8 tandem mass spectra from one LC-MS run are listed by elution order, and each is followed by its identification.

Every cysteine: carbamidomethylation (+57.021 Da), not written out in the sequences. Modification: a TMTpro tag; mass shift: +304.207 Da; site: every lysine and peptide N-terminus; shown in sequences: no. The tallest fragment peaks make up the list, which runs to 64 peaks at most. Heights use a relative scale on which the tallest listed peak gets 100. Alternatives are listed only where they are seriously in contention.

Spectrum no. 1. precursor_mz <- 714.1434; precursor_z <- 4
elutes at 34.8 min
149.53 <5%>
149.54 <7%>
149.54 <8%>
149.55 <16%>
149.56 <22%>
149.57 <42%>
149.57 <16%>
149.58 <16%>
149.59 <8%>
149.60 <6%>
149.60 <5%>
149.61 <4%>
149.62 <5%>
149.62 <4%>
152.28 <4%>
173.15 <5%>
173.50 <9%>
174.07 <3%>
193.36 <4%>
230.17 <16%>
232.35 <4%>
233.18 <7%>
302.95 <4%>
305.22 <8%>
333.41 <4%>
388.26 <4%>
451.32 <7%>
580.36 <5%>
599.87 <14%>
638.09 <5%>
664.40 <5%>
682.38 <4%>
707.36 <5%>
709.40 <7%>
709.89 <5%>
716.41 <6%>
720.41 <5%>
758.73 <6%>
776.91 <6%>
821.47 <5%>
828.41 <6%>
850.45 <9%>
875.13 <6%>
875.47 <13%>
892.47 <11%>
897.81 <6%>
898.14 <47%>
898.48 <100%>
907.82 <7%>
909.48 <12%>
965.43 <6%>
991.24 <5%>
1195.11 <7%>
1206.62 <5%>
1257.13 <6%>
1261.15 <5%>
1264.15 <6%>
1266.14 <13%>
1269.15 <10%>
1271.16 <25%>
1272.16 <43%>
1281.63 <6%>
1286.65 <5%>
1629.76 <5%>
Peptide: GSEEEEKEEGKEEK
Match confidence: strong
Share of listed intensity explained: 12% | Bonds covered: 7 of 13 | Residues whose order the peaks leave open: G1-E4, K7-E8, G10-K11
Explained peaks:
149.53 <5%> (?)
149.54 <7%> (?)
149.54 <8%> (?)
149.55 <16%> (?)
149.56 <22%> (?)
149.57 <42%> (?)
149.57 <16%> (?)
149.58 <16%> (?)
149.59 <8%> (?)
149.60 <6%> (?)
149.60 <5%> (?)
149.61 <4%> (?)
149.62 <5%> (?)
149.62 <4%> (?)
152.28 <4%> (?)
173.15 <5%> (?)
173.50 <9%> (?)
174.07 <3%> (?)
193.36 <4%> (?)
230.17 <16%> (?)
232.35 <4%> (?)
233.18 <7%> (?)
302.95 <4%> (?)
305.22 <8%> (tag ion)
333.41 <4%> (?)
388.26 <4%> (?)
451.32 <7%> (y1)
580.36 <5%> (y2)
599.87 <14%> (y5^2)
638.09 <5%> (?)
664.40 <5%> (y6^2)
682.38 <4%> (?)
707.36 <5%> (b4)
709.40 <7%> (y3)
709.89 <5%> (precursor-NH3^4)
716.41 <6%> (y10^3)
720.41 <5%> (?)
758.73 <6%> (b12^3)
776.91 <6%> (?)
821.47 <5%> (?)
828.41 <6%> (b9^2)
850.45 <9%> (?)
875.13 <6%> (?)
875.47 <13%> (?)
892.47 <11%> (?)
897.81 <6%> (?)
898.14 <47%> (?)
898.48 <100%> (?)
907.82 <7%> (?)
909.48 <12%> (?)
965.43 <6%> (b6)
991.24 <5%> (?)
1195.11 <7%> (?)
1206.62 <5%> (?)
1257.13 <6%> (?)
1261.15 <5%> (?)
1264.15 <6%> (?)
1266.14 <13%> (?)
1269.15 <10%> (?)
1271.16 <25%> (?)
1272.16 <43%> (?)
1281.63 <6%> (?)
1286.65 <5%> (?)
1629.76 <5%> (?)

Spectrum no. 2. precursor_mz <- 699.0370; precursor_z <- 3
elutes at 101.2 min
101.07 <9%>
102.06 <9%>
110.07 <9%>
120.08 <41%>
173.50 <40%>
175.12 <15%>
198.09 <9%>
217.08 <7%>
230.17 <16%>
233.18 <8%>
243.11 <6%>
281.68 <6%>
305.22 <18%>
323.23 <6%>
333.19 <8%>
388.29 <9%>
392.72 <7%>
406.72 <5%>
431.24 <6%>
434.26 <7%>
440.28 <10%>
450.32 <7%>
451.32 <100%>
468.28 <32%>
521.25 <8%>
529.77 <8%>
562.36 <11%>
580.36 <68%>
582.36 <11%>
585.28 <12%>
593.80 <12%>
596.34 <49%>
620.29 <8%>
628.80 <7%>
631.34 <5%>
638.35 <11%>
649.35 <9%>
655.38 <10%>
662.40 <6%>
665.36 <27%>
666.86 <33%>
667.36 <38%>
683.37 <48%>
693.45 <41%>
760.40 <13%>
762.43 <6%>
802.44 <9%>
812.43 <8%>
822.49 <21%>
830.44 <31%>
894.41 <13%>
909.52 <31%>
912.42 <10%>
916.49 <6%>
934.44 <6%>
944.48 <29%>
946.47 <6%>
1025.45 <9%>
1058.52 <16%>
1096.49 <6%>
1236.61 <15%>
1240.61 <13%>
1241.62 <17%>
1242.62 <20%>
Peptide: YQSFNNQSELEK
Match confidence: very strong
Share of listed intensity explained: 59% | Bonds covered: 11 of 11 | Residues whose order the peaks leave open: none
Explained peaks:
101.07 <9%> (Q immonium)
102.06 <9%> (E immonium)
110.07 <9%> (?)
120.08 <41%> (F immonium)
173.50 <40%> (?)
175.12 <15%> (?)
198.09 <9%> (?)
217.08 <7%> (SE internal)
230.17 <16%> (?)
233.18 <8%> (?)
243.11 <6%> (NQ internal)
281.68 <6%> (y2-H2O^2)
305.22 <18%> (tag ion)
323.23 <6%> (?)
333.19 <8%> (?)
388.29 <9%> (?)
392.72 <7%> (?)
406.72 <5%> (?)
431.24 <6%> (?)
434.26 <7%> (?)
440.28 <10%> (a1)
450.32 <7%> (?)
451.32 <100%> (y1)
468.28 <32%> (b1)
521.25 <8%> (?)
529.77 <8%> (?)
562.36 <11%> (y2-H2O)
580.36 <68%> (y2)
582.36 <11%> (?)
585.28 <12%> (?)
593.80 <12%> (?)
596.34 <49%> (b2)
620.29 <8%> (?)
628.80 <7%> (?)
631.34 <5%> (?)
638.35 <11%> (?)
649.35 <9%> (?)
655.38 <10%> (a3)
662.40 <6%> (?)
665.36 <27%> (b3-H2O)
666.86 <33%> (?)
667.36 <38%> (?)
683.37 <48%> (b3)
693.45 <41%> (y3)
760.40 <13%> (?)
762.43 <6%> (?)
802.44 <9%> (a4)
812.43 <8%> (b4-H2O)
822.49 <21%> (y4)
830.44 <31%> (b4)
894.41 <13%> (?)
909.52 <31%> (y5)
912.42 <10%> (?)
916.49 <6%> (a5)
934.44 <6%> (?)
944.48 <29%> (b5)
946.47 <6%> (?)
1025.45 <9%> (?)
1058.52 <16%> (b6)
1096.49 <6%> (?)
1236.61 <15%> (?)
1240.61 <13%> (?)
1241.62 <17%> (?)
1242.62 <20%> (?)

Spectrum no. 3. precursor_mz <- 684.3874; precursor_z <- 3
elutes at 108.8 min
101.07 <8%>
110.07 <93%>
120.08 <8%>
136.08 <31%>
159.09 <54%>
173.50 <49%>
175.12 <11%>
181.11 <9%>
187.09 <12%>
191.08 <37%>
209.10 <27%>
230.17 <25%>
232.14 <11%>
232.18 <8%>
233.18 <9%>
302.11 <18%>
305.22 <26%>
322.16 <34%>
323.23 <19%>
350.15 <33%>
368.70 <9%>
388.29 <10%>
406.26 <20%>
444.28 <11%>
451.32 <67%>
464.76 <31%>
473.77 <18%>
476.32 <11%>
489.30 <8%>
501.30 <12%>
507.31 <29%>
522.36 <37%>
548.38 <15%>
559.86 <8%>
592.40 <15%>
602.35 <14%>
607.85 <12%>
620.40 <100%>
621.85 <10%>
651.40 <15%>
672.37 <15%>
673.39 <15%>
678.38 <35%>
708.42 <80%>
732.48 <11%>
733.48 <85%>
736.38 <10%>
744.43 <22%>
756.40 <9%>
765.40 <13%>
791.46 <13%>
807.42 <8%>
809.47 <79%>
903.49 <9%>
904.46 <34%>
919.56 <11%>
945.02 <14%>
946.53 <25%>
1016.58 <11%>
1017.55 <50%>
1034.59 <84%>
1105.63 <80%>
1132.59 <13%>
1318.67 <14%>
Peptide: TTIIWDAHTGEAK
Match confidence: very strong
Share of listed intensity explained: 67% | Bonds covered: 12 of 12 | Residues whose order the peaks leave open: none
Explained peaks:
101.07 <8%> (?)
110.07 <93%> (H immonium)
120.08 <8%> (?)
136.08 <31%> (?)
159.09 <54%> (W immonium)
173.50 <49%> (?)
175.12 <11%> (?)
181.11 <9%> (AH-CO internal)
187.09 <12%> (?)
191.08 <37%> (?)
209.10 <27%> (AH internal)
230.17 <25%> (?)
232.14 <11%> (?)
232.18 <8%> (?)
233.18 <9%> (?)
302.11 <18%> (WD internal)
305.22 <26%> (tag ion)
322.16 <34%> (?)
323.23 <19%> (?)
350.15 <33%> (?)
368.70 <9%> (?)
388.29 <10%> (?)
406.26 <20%> (b1)
444.28 <11%> (?)
451.32 <67%> (y1)
464.76 <31%> (y6-H2O^2)
473.77 <18%> (y6^2)
476.32 <11%> (?)
489.30 <8%> (b2-H2O)
501.30 <12%> (?)
507.31 <29%> (b2)
522.36 <37%> (y2)
548.38 <15%> (?)
559.86 <8%> (?)
592.40 <15%> (a3)
602.35 <14%> (?)
607.85 <12%> (?)
620.40 <100%> (b3)
621.85 <10%> (b8^2)
651.40 <15%> (y3)
672.37 <15%> (b9^2)
673.39 <15%> (?)
678.38 <35%> (precursor-H2O^3)
708.42 <80%> (y4)
732.48 <11%> (?)
733.48 <85%> (b4)
736.38 <10%> (?)
744.43 <22%> (?)
756.40 <9%> (b11-H2O^2)
765.40 <13%> (b11^2)
791.46 <13%> (y5-H2O)
807.42 <8%> (?)
809.47 <79%> (y5)
903.49 <9%> (?)
904.46 <34%> (?)
919.56 <11%> (b5)
945.02 <14%> (?)
946.53 <25%> (y6)
1016.58 <11%> (b6-H2O)
1017.55 <50%> (?)
1034.59 <84%> (b6)
1105.63 <80%> (b7)
1132.59 <13%> (y8)
1318.67 <14%> (y9)

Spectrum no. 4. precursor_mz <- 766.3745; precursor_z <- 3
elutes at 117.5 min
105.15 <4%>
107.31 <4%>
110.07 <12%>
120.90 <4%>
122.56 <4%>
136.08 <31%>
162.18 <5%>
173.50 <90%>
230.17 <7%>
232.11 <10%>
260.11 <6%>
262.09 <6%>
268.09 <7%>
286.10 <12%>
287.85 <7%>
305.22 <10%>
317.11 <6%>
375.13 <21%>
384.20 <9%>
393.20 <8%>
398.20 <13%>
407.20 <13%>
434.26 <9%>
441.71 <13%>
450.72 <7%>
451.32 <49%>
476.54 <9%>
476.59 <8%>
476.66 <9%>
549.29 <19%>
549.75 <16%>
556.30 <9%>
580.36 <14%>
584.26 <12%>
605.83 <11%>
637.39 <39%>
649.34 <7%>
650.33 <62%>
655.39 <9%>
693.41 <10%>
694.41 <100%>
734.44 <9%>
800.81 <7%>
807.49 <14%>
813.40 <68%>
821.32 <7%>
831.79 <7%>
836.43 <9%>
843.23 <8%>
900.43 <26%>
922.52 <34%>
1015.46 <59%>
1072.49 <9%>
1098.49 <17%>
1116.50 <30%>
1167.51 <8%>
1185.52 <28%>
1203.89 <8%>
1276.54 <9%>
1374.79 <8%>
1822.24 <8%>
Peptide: EDTYSDTCVDLGGEK
Match confidence: very strong
Share of listed intensity explained: 59% | Bonds covered: 14 of 14 | Residues whose order the peaks leave open: none
Explained peaks:
105.15 <4%> (?)
107.31 <4%> (?)
110.07 <12%> (?)
120.90 <4%> (?)
122.56 <4%> (?)
136.08 <31%> (Y immonium)
162.18 <5%> (?)
173.50 <90%> (?)
230.17 <7%> (?)
232.11 <10%> (CV-CO internal)
260.11 <6%> (CV internal)
262.09 <6%> (TC internal)
268.09 <7%> (?)
286.10 <12%> (?)
287.85 <7%> (?)
305.22 <10%> (tag ion)
317.11 <6%> (?)
375.13 <21%> (CVD internal)
384.20 <9%> (?)
393.20 <8%> (?)
398.20 <13%> (?)
407.20 <13%> (?)
434.26 <9%> (b1)
441.71 <13%> (?)
450.72 <7%> (?)
451.32 <49%> (y1)
476.54 <9%> (?)
476.59 <8%> (?)
476.66 <9%> (?)
549.29 <19%> (b2)
549.75 <16%> (?)
556.30 <9%> (?)
580.36 <14%> (y2)
584.26 <12%> (?)
605.83 <11%> (?)
637.39 <39%> (y3)
649.34 <7%> (?)
650.33 <62%> (b3)
655.39 <9%> (?)
693.41 <10%> (?)
694.41 <100%> (y4)
734.44 <9%> (?)
800.81 <7%> (?)
807.49 <14%> (y5)
813.40 <68%> (b4)
821.32 <7%> (?)
831.79 <7%> (?)
836.43 <9%> (?)
843.23 <8%> (?)
900.43 <26%> (b5)
922.52 <34%> (y6)
1015.46 <59%> (b6)
1072.49 <9%> (?)
1098.49 <17%> (b7-H2O)
1116.50 <30%> (b7)
1167.51 <8%> (?)
1185.52 <28%> (?)
1203.89 <8%> (?)
1276.54 <9%> (b8)
1374.79 <8%> (?)
1822.24 <8%> (?)

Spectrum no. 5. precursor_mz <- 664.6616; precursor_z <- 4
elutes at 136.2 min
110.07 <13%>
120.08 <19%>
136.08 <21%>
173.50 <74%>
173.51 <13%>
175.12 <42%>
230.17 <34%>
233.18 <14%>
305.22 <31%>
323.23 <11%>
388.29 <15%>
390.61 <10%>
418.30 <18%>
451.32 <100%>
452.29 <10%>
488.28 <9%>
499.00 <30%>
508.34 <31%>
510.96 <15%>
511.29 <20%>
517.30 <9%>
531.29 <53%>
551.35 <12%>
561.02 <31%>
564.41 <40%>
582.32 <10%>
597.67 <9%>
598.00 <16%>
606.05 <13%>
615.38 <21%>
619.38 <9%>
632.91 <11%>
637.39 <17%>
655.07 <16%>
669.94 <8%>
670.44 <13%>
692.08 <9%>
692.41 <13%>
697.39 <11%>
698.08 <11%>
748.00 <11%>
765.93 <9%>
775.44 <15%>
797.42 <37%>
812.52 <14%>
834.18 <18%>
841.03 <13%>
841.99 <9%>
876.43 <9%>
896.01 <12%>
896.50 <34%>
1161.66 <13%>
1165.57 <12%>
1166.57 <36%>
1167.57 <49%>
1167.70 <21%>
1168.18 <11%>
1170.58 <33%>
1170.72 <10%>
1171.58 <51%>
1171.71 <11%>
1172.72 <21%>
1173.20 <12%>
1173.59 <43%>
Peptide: KKPLDGEYFTLK
Match confidence: very strong
Share of listed intensity explained: 27% | Bonds covered: 6 of 11 | Residues whose order the peaks leave open: K1-K2, P3-D5, G6-E7, F9-T10
Explained peaks:
110.07 <13%> (?)
120.08 <19%> (F immonium)
136.08 <21%> (Y immonium)
173.50 <74%> (?)
173.51 <13%> (?)
175.12 <42%> (?)
230.17 <34%> (?)
233.18 <14%> (?)
305.22 <31%> (tag ion)
323.23 <11%> (?)
388.29 <15%> (?)
390.61 <10%> (b2^3)
418.30 <18%> (?)
451.32 <100%> (y1)
452.29 <10%> (?)
488.28 <9%> (?)
499.00 <30%> (b5^3)
508.34 <31%> (?)
510.96 <15%> (?)
511.29 <20%> (?)
517.30 <9%> (?)
531.29 <53%> (?)
551.35 <12%> (?)
561.02 <31%> (b7^3)
564.41 <40%> (y2)
582.32 <10%> (?)
597.67 <9%> (?)
598.00 <16%> (?)
606.05 <13%> (?)
615.38 <21%> (b8^3)
619.38 <9%> (?)
632.91 <11%> (?)
637.39 <17%> (?)
655.07 <16%> (?)
669.94 <8%> (?)
670.44 <13%> (?)
692.08 <9%> (?)
692.41 <13%> (?)
697.39 <11%> (?)
698.08 <11%> (b10^3)
748.00 <11%> (b5^2)
765.93 <9%> (?)
775.44 <15%> (?)
797.42 <37%> (?)
812.52 <14%> (y4)
834.18 <18%> (?)
841.03 <13%> (b7^2)
841.99 <9%> (?)
876.43 <9%> (?)
896.01 <12%> (?)
896.50 <34%> (?)
1161.66 <13%> (y7)
1165.57 <12%> (?)
1166.57 <36%> (?)
1167.57 <49%> (?)
1167.70 <21%> (?)
1168.18 <11%> (?)
1170.58 <33%> (?)
1170.72 <10%> (?)
1171.58 <51%> (?)
1171.71 <11%> (?)
1172.72 <21%> (?)
1173.20 <12%> (?)
1173.59 <43%> (?)

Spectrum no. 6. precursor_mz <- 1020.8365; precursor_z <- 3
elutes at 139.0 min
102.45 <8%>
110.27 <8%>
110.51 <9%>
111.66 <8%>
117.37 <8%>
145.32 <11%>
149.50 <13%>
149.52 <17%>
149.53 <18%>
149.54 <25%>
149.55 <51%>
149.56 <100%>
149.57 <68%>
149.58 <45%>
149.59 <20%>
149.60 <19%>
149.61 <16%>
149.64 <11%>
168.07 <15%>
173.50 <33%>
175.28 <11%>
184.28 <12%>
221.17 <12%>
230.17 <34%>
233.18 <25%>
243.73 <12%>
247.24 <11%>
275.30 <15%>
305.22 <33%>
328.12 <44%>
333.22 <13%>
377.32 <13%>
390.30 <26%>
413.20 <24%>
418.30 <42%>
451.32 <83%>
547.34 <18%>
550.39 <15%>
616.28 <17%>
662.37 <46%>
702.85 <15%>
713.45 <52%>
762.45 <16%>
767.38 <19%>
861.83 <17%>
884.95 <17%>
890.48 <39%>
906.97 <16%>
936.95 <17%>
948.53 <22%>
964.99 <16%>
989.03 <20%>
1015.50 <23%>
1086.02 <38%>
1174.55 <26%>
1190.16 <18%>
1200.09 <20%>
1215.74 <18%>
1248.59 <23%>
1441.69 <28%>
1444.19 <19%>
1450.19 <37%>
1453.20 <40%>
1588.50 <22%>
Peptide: IEDIDNEDRENPQLCSDYVK
Match confidence: very strong
Share of listed intensity explained: 33% | Bonds covered: 11 of 19 | Residues whose order the peaks leave open: I4-D5, N6-D8, N11-Q13, L14-D17
Explained peaks:
102.45 <8%> (?)
110.27 <8%> (?)
110.51 <9%> (?)
111.66 <8%> (?)
117.37 <8%> (?)
145.32 <11%> (?)
149.50 <13%> (?)
149.52 <17%> (?)
149.53 <18%> (?)
149.54 <25%> (?)
149.55 <51%> (?)
149.56 <100%> (?)
149.57 <68%> (?)
149.58 <45%> (?)
149.59 <20%> (?)
149.60 <19%> (?)
149.61 <16%> (?)
149.64 <11%> (?)
168.07 <15%> (?)
173.50 <33%> (?)
175.28 <11%> (?)
184.28 <12%> (?)
221.17 <12%> (?)
230.17 <34%> (?)
233.18 <25%> (?)
243.73 <12%> (?)
247.24 <11%> (?)
275.30 <15%> (?)
305.22 <33%> (tag ion)
328.12 <44%> (?)
333.22 <13%> (?)
377.32 <13%> (?)
390.30 <26%> (a1)
413.20 <24%> (?)
418.30 <42%> (b1)
451.32 <83%> (y1)
547.34 <18%> (b2)
550.39 <15%> (y2)
616.28 <17%> (?)
662.37 <46%> (b3)
702.85 <15%> (b9^2)
713.45 <52%> (y3)
762.45 <16%> (?)
767.38 <19%> (b10^2)
861.83 <17%> (?)
884.95 <17%> (?)
890.48 <39%> (b5)
906.97 <16%> (y12^2)
936.95 <17%> (b13^2)
948.53 <22%> (?)
964.99 <16%> (?)
989.03 <20%> (?)
1015.50 <23%> (?)
1086.02 <38%> (y15^2)
1174.55 <26%> (b17^2)
1190.16 <18%> (?)
1200.09 <20%> (y17^2)
1215.74 <18%> (?)
1248.59 <23%> (b8)
1441.69 <28%> (?)
1444.19 <19%> (?)
1450.19 <37%> (?)
1453.20 <40%> (?)
1588.50 <22%> (?)

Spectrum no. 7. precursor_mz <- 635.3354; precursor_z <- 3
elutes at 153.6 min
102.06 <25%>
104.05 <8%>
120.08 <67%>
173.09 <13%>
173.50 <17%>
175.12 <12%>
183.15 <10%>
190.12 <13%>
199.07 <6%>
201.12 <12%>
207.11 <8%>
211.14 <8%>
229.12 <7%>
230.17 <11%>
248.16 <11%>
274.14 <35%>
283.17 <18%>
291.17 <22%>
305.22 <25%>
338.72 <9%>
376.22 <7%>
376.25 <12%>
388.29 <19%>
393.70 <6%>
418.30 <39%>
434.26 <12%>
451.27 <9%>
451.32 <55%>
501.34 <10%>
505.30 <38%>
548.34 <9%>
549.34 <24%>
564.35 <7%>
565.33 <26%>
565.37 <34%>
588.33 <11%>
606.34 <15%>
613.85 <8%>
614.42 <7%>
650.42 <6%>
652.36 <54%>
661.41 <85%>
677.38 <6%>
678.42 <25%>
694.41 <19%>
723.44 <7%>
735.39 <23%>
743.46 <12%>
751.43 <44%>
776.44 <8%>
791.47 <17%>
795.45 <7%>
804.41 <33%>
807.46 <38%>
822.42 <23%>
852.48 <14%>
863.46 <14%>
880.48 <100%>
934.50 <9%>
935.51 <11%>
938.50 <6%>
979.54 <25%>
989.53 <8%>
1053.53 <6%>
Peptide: EATESFASDPILYR picked at isotope +1
Match confidence: strong
Other possibilities: LLM(+15.99)EQETSAYSRR, very weak
Share of listed intensity explained: 33% | Bonds covered: 12 of 13 | Residues whose order the peaks leave open: L12-Y13
Explained peaks (best match):
102.06 <25%> (E immonium)
104.05 <8%> (?)
120.08 <67%> (F immonium)
173.09 <13%> (?)
173.50 <17%> (?)
175.12 <12%> (y1)
183.15 <10%> (?)
190.12 <13%> (?)
199.07 <6%> (?)
201.12 <12%> (?)
207.11 <8%> (?)
211.14 <8%> (?)
229.12 <7%> (?)
230.17 <11%> (?)
248.16 <11%> (?)
274.14 <35%> (?)
283.17 <18%> (?)
291.17 <22%> (?)
305.22 <25%> (tag ion)
338.72 <9%> (?)
376.22 <7%> (?)
376.25 <12%> (?)
388.29 <19%> (?)
393.70 <6%> (?)
418.30 <39%> (?)
434.26 <12%> (b1)
451.27 <9%> (y3)
451.32 <55%> (?)
501.34 <10%> (?)
505.30 <38%> (b2)
548.34 <9%> (?)
549.34 <24%> (?)
564.35 <7%> (y4)
565.33 <26%> (?)
565.37 <34%> (?)
588.33 <11%> (b3-H2O)
606.34 <15%> (b3)
613.85 <8%> (?)
614.42 <7%> (?)
650.42 <6%> (?)
652.36 <54%> (?)
661.41 <85%> (y5)
677.38 <6%> (?)
678.42 <25%> (?)
694.41 <19%> (?)
723.44 <7%> (?)
735.39 <23%> (b4)
743.46 <12%> (?)
751.43 <44%> (?)
776.44 <8%> (y6)
791.47 <17%> (?)
795.45 <7%> (?)
804.41 <33%> (b5-H2O)
807.46 <38%> (?)
822.42 <23%> (b5)
852.48 <14%> (?)
863.46 <14%> (y7)
880.48 <100%> (?)
934.50 <9%> (y8)
935.51 <11%> (y8+i)
938.50 <6%> (?)
979.54 <25%> (?)
989.53 <8%> (?)
1053.53 <6%> (?)
Probable co-eluting peptide: LM(+15.99)IEMDGTENK, charge 3, m/z 635.67; its peaks: y1 451.32, b2 565.33, y2 565.37, b3 678.42, y3 694.41, y4 795.45, b4 807.46, y5 852.48, b5 938.50, b6 1053.53

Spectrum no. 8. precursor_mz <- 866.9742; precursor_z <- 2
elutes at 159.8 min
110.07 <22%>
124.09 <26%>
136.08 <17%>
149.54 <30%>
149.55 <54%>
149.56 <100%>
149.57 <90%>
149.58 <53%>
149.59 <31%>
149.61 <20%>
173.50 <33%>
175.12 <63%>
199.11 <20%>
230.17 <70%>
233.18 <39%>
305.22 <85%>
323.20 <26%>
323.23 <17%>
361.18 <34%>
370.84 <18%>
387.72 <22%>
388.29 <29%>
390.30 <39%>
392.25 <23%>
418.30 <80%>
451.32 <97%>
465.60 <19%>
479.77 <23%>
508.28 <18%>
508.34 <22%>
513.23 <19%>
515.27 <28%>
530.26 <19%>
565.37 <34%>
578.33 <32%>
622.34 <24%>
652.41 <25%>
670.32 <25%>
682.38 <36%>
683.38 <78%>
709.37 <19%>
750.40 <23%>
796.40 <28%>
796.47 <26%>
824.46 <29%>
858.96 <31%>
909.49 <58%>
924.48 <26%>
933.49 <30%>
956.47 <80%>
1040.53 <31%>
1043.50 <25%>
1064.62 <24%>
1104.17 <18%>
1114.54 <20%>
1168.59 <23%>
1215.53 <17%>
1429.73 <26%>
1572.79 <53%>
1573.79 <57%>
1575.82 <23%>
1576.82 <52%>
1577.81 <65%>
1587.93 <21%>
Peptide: LCMSLMQNK
Match confidence: very strong
Share of listed intensity explained: 23% | Bonds covered: 7 of 8 | Residues whose order the peaks leave open: S4-L5
Explained peaks:
110.07 <22%> (?)
124.09 <26%> (?)
136.08 <17%> (?)
149.54 <30%> (?)
149.55 <54%> (?)
149.56 <100%> (?)
149.57 <90%> (?)
149.58 <53%> (?)
149.59 <31%> (?)
149.61 <20%> (?)
173.50 <33%> (?)
175.12 <63%> (?)
199.11 <20%> (?)
230.17 <70%> (?)
233.18 <39%> (?)
305.22 <85%> (tag ion)
323.20 <26%> (?)
323.23 <17%> (?)
361.18 <34%> (?)
370.84 <18%> (?)
387.72 <22%> (?)
388.29 <29%> (?)
390.30 <39%> (a1)
392.25 <23%> (?)
418.30 <80%> (b1)
451.32 <97%> (y1)
465.60 <19%> (?)
479.77 <23%> (?)
508.28 <18%> (?)
508.34 <22%> (?)
513.23 <19%> (?)
515.27 <28%> (?)
530.26 <19%> (?)
565.37 <34%> (y2)
578.33 <32%> (b2)
622.34 <24%> (?)
652.41 <25%> (?)
670.32 <25%> (?)
682.38 <36%> (?)
683.38 <78%> (?)
709.37 <19%> (b3)
750.40 <23%> (?)
796.40 <28%> (?)
796.47 <26%> (?)
824.46 <29%> (y4)
858.96 <31%> (?)
909.49 <58%> (b5)
924.48 <26%> (?)
933.49 <30%> (?)
956.47 <80%> (?)
1040.53 <31%> (b6)
1043.50 <25%> (?)
1064.62 <24%> (?)
1104.17 <18%> (?)
1114.54 <20%> (?)
1168.59 <23%> (b7)
1215.53 <17%> (?)
1429.73 <26%> (?)
1572.79 <53%> (?)
1573.79 <57%> (?)
1575.82 <23%> (?)
1576.82 <52%> (?)
1577.81 <65%> (?)
1587.93 <21%> (?)
Probable co-eluting peptide: TSEAGPDKETASTLVQEASPELSPEER, charge 4, m/z 867.45; its peaks: y1 175.12, y4 530.26, b3 622.34, b5 750.40, y8 956.47, y9 1043.50, y10 1114.54

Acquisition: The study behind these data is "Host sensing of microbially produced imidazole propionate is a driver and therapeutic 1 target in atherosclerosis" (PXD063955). The specimen is from Mus musculus. The sample was digested using trypsin. The fragmentation method was HCD, and the measurements were made on Orbitrap Fusion.